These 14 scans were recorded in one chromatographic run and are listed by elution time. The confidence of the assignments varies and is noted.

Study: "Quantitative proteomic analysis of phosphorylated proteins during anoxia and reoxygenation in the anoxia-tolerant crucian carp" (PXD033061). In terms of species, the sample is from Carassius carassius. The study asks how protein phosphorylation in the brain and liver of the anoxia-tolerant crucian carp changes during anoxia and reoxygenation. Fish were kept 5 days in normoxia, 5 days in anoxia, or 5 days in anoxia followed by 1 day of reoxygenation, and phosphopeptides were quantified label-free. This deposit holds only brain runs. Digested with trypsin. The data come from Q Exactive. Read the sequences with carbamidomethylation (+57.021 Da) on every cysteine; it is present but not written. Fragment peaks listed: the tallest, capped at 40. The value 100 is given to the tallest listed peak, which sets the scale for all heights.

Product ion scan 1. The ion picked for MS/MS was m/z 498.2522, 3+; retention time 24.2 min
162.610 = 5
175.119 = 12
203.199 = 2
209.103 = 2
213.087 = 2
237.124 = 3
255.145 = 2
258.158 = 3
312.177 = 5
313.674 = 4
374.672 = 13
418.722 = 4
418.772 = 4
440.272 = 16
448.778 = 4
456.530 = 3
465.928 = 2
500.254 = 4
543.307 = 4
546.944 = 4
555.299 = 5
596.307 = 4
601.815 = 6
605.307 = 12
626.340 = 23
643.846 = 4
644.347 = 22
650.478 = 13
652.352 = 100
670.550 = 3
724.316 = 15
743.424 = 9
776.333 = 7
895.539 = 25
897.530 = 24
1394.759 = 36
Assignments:
175.119  y1
213.087  int PD
312.177  y2
440.272  y3
543.307  b5-H3PO4
555.299  y4
644.347  b6-H3PO4
652.352  y5
724.316  b6-H2O
743.424  b7-H3PO4
Possible identities:
1) RFGS(ph)LTVPDKHR: fairly confident, 95%
Modifications: phosphorylation on S4; Backbone bonds with an ion: 5 of 11; Observed mass: 1491.735 Da

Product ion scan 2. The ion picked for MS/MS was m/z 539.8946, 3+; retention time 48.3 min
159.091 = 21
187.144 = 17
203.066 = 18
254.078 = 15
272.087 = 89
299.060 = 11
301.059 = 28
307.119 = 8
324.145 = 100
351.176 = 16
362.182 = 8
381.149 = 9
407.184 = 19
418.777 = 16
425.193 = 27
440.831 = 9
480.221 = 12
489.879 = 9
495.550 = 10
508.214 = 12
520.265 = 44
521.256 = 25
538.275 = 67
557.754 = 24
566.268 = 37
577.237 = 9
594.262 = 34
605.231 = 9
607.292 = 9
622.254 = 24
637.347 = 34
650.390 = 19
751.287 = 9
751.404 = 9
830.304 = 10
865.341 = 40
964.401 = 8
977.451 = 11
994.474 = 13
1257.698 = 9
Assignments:
159.091  W immonium
203.066  y2-H3PO4
324.145  b2
351.176  int NHV
381.149  int ENH
407.184  b3-H2O
425.193  b3
480.221  int ENHV
520.265  b4-H2O
538.275  b4
557.754  b9-NH3 2+
566.268  b9 2+
607.292  b10-NH3 2+
637.347  b5
977.451  b8-NH3
994.474  b8
Possible identities:
1) WHTLVNENHVSS(ph)D: tentative, 60%
2) WHTLVNENHVS(ph)SD: doubtful, 35%
Observed mass: 1616.662 Da

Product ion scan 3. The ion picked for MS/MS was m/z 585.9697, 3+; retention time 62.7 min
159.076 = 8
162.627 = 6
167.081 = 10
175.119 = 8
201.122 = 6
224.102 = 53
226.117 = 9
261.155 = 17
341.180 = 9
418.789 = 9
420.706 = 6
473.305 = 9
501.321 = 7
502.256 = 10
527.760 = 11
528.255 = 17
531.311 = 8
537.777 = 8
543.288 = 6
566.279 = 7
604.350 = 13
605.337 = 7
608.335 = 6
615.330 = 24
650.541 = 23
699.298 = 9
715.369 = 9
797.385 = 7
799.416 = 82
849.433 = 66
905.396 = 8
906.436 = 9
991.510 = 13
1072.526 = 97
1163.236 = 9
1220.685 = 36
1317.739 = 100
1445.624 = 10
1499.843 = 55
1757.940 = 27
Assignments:
159.076  b2
341.180  b4-H3PO4
420.706  b8-H2O 2+
615.330  y5
799.416  y7
1220.685  y11
1317.739  y12
1499.843  y14-H3PO4
Possible identities:
1) SAVT(ph)PPPKVPSPLEEK: leaning, 75%
2) S(ph)AVTPPPKVPSPLEEK: doubtful, 15%
Observed mass: 1754.887 Da

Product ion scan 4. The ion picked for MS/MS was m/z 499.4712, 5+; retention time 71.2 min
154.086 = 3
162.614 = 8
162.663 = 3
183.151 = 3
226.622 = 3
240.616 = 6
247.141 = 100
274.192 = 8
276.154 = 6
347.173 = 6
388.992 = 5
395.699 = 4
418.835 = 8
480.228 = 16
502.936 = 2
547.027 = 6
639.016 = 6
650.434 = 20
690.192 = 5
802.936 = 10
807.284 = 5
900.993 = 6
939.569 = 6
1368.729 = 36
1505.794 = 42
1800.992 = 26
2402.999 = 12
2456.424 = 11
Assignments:
240.616  b4 2+
276.154  b2-H2O
347.173  b6 2+
395.699  b7 2+
480.228  b4
639.016  y17 3+
802.936  y14 2+
900.993  y16 2+
1368.729  y12
1505.794  y13
1800.992  y16
Possible identities:
1) RHGEVNPVVHFFRSLGSSSRPK: fairly confident, 90%
Modifications: none; Backbone bonds with an ion: 7 of 21; Observed mass: 2492.320 Da

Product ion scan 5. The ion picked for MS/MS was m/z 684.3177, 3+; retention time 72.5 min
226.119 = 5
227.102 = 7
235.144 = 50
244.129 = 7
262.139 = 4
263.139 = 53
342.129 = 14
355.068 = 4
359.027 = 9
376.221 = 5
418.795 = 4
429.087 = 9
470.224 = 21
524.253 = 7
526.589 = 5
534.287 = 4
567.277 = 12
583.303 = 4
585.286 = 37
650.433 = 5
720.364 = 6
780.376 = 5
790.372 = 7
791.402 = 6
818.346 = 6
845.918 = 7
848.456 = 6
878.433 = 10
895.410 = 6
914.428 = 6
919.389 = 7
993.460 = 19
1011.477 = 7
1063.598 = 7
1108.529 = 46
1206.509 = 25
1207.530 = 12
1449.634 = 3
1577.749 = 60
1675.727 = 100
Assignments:
227.102  int PE
235.144  a2
244.129  y2-H2O
262.139  y2
263.139  b2
342.129  int PED
376.221  b3
470.224  y4-H2O
567.277  y5-H2O
585.286  y5
845.918  y15-H3PO4 2+
895.410  b15 2+
914.428  y8-H3PO4
1011.477  y9-H3PO4
1108.529  y10-H3PO4
1206.509  y10
1449.634  y12
1577.749  y14-H3PO4
1675.727  y14
Possible identities:
1) VYLPEDKPPPYS(ph)PPEDK: confident, 99%
Modifications: phosphorylation on S12; Backbone bonds with an ion: 6 of 16; Observed mass: 2049.931 Da

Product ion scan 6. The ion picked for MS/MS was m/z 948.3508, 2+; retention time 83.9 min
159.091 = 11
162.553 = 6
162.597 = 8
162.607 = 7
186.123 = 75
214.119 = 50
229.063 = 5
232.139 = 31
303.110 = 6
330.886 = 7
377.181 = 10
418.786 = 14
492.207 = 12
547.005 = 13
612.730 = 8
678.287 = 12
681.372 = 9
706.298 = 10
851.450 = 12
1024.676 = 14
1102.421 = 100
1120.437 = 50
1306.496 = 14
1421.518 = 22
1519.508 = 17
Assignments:
159.091  W immonium
186.123  a2
214.119  b2
232.139  y2
377.181  b3
492.207  b4
678.287  b5
706.298  y6
1120.437  y10-H3PO4
1519.508  y12
Possible identities:
1) NVYDWSS(ph)EEEETDGR: leaning, 70%
2) NVYDWS(ph)SEEEETDGR: doubtful, 15%
Observed mass: 1894.687 Da

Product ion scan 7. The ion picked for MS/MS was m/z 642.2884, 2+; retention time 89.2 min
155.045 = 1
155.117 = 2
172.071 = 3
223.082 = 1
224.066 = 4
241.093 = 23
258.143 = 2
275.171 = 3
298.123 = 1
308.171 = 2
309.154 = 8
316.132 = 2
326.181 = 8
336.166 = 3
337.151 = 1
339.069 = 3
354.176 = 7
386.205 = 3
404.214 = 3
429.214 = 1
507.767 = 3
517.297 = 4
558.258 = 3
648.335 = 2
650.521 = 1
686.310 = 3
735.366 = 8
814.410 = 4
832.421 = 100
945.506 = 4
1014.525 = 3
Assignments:
155.045  b2-NH3
172.071  b2
241.093  b3-H3PO4
258.143  y2-NH3
275.171  y2
298.123  int PSM-H2O
316.132  int PSM
339.069  b3
354.176  b4-H3PO4
386.205  y3-H2O
404.214  y3
429.214  int LPSM
507.767  y9-H3PO4 2+
517.297  y4
558.258  int PSMLE
648.335  y5
735.366  y6
814.410  y7-H2O
832.421  y7
945.506  y8
1014.525  y9-H3PO4
Possible identities:
1) GNS(ph)LPSMLEQK: confident, 99%
Modifications: phosphorylation on S3; Backbone bonds with an ion: 8 of 10; Observed mass: 1282.562 Da

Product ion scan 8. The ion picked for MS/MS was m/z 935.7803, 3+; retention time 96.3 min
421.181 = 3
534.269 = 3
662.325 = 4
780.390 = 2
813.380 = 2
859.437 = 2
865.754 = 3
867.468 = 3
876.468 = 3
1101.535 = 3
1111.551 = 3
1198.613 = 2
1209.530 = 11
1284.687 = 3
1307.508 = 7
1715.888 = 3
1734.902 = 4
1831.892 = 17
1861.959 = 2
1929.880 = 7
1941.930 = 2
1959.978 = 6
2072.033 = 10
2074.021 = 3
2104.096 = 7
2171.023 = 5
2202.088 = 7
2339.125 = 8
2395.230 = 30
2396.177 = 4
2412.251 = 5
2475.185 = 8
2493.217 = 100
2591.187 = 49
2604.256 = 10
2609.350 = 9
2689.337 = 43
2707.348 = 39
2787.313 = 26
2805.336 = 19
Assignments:
421.181  int PGHE
534.269  int PGHEL
662.325  int PGHELQ
859.437  b8-NH3
1209.530  y10-H3PO4
1307.508  y10
1831.892  y16-H3PO4
1929.880  y16
1959.978  y17-H3PO4
2171.023  y18
2202.088  y19-H3PO4
2396.177  y21-H3PO4
2493.217  y22-H3PO4
2591.187  y22
2805.336  prec
Possible identities:
1) LTPGHELQPLALIDARPCS(ph)RASS(ph)R: doubtful, 30%
2) LTPGHELQPLALIDARPCS(ph)RAS(ph)SR: doubtful, 30%
3) LTPGHELQPLALIDARPCSRAS(ph)S(ph)R: doubtful, 30%
Observed mass: 2804.319 Da

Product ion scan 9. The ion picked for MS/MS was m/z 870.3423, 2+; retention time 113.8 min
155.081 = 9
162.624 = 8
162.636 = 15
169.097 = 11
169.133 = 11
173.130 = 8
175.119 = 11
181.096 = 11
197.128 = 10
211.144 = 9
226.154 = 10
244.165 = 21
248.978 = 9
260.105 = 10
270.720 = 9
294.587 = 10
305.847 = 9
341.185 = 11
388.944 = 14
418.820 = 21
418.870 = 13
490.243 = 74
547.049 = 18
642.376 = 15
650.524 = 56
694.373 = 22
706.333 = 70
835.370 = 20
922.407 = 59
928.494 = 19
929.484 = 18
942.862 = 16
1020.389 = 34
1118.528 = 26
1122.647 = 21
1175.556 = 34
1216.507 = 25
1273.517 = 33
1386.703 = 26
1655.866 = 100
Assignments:
155.081  int GP
169.133  int PV-CO
175.119  y1
197.128  int PV
341.185  int GPVS
490.243  y4
706.333  y6-H3PO4
835.370  y7-H3PO4
922.407  y8-H3PO4
1020.389  y8
1118.528  y10-H3PO4
1175.556  y11-H3PO4
1216.507  y10
1273.517  y11
Possible identities:
1) GMYDGPVSEFS(ph)PMSR: confident, 99%
Modifications: phosphorylation on S11; Backbone bonds with an ion: 5 of 14; Observed mass: 1738.670 Da

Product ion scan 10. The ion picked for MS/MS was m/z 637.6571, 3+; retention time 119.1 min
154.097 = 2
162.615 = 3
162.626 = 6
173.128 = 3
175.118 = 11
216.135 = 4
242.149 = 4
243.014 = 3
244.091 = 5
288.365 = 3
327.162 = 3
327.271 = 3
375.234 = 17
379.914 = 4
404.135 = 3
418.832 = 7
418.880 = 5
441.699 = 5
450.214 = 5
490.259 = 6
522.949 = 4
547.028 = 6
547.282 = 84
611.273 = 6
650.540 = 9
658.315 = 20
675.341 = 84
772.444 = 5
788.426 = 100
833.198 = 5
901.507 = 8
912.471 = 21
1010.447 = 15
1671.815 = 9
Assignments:
175.118  y1
216.135  b2
242.149  int QI
244.091  int DQ
375.234  y3
441.699  b8 2+
490.259  y4
547.282  y5
658.315  y6-NH3
675.341  y6
788.426  y7
901.507  y8
912.471  y16 2+
1010.447  b9
Possible identities:
1) SKSLS(ph)LADQILQGDSLR: tentative, 40%
2) S(ph)KSLSLADQILQGDSLR: doubtful, 30%
3) SKS(ph)LSLADQILQGDSLR: doubtful, 25%
Observed mass: 1909.949 Da

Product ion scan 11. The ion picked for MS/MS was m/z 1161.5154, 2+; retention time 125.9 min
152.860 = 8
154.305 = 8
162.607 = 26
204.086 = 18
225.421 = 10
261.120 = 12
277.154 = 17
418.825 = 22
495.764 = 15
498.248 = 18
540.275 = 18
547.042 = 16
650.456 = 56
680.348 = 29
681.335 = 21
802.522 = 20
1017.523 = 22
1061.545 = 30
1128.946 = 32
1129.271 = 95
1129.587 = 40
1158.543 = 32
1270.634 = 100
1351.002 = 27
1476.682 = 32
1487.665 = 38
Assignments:
277.154  b2
680.348  y6
1158.543  y10
1487.665  y13-H3PO4
Possible identities:
1) YIYPSLPYS(ph)PITS(ph)PHSSPR: tentative, 40%
2) YIYPSLPY(ph)SPITS(ph)PHSSPR: doubtful, 10%
Observed mass: 2321.016 Da

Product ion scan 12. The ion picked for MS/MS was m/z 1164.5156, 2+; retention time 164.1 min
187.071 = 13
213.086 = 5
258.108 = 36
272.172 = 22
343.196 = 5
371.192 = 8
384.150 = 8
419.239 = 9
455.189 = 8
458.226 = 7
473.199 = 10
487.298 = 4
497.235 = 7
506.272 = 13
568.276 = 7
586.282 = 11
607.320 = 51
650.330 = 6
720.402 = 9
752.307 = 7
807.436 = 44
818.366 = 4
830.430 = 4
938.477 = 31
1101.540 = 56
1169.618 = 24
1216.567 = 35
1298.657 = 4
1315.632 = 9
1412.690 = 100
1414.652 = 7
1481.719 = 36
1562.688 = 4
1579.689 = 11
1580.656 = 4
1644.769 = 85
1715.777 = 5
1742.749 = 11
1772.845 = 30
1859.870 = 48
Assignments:
213.086  b2
272.172  y2
419.239  y3
506.272  y4
607.320  y5
720.402  y6
752.307  b14-H2O 2+
807.436  y7
938.477  y8
1101.540  y9
1216.567  y10
1315.632  y11
1412.690  y12
1481.719  y13-H3PO4
1579.689  y13
Possible identities:
1) DPALSGAHS(ph)PVDYMSITSFPR: fairly confident, 90%
Modifications: phosphorylation on S9; Backbone bonds with an ion: 13 of 20; Observed mass: 2327.017 Da

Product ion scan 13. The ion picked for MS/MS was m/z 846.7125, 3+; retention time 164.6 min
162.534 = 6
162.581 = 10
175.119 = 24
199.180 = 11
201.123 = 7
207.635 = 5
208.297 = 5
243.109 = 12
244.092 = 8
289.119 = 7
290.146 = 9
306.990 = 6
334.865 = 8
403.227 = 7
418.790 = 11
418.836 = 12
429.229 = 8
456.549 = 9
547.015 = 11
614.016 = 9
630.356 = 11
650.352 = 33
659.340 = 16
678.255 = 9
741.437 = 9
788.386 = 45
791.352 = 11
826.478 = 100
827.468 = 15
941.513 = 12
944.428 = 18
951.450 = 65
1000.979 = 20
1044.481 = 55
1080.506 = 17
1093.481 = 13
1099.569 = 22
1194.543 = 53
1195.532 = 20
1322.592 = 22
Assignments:
175.119  y1
290.146  y2
403.227  y3
659.340  y5
678.255  b6-H3PO4
788.386  y6
951.450  y7
1080.506  y8
1194.543  y9
1322.592  y10
Possible identities:
1) S(ph)FSMQDLTLIQNEYEQQLDR: tentative, 60%
2) SFS(ph)MQDLTLIQNEYEQQLDR: doubtful, 30%
3) SFSMQDLT(ph)LIQNEYEQQLDR: doubtful, 5%
Observed mass: 2537.116 Da

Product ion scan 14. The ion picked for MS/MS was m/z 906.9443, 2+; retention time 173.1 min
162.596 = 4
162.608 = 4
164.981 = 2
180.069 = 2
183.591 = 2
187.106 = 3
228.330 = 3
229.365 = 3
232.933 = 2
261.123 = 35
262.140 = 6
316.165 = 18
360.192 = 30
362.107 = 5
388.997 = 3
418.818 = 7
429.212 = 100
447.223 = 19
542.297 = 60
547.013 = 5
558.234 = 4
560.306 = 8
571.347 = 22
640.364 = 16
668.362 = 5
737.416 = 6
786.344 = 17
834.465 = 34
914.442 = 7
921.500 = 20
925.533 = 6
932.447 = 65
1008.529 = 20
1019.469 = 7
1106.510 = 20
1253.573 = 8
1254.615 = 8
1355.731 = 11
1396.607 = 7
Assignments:
187.106  int VS
261.123  b2
262.140  y2
360.192  b3
429.212  b4-H2O
447.223  b4
542.297  b5-H2O
558.234  int PPS(ph)PV
560.306  b5
571.347  y5
640.364  y6-H3PO4
737.416  y7-H3PO4
834.465  y8-H3PO4
914.442  y8-H2O
921.500  y9-H3PO4
932.447  y8
1008.529  y10-H3PO4
1019.469  y9
1106.510  y10
1253.573  y11
1355.731  y13-H3PO4
Possible identities:
1) (ac)-AFVSLFSSPPS(ph)PVLDK: confident, 99%
Modifications: acetylation on the N-terminus and phosphorylation on S11; Backbone bonds with an ion: 9 of 15; Observed mass: 1811.874 Da